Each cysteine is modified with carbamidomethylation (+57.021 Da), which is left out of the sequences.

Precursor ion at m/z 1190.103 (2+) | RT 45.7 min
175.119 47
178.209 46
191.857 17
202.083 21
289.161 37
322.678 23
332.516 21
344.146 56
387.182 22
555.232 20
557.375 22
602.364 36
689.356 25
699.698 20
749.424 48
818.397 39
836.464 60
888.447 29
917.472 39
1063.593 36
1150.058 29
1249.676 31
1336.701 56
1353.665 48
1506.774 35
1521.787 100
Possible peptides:
  VDEISSNIGQSWNLSFGGVITR 0.90
Modifications: none
Formula: C104H163N29O35
Calculated monoisotopic mass: 2378.1866 Da
Intensity explained: 46%
Bond coverage: 8 of 21
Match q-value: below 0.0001
Protein: YD repeat protein (Fjoh_2667, A5FDH9)
Precursor neutral mass: 2378.191 Da
Explained peaks: y1 175.119; y6 602.364; y8 836.464; y10 1063.593; y11 1249.676; y12 1336.701; y14 1521.787; b3 344.146; int(SN) 202.083

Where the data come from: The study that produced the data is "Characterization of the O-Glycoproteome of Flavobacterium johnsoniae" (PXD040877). Organism: Flavobacterium johnsoniae UW101. Conditions of this sample: strain: UW101; extract: SDS-PAGE gel bands, trypsin digest. Digestion: trypsin. Note that the instrument was Orbitrap Fusion Lumos.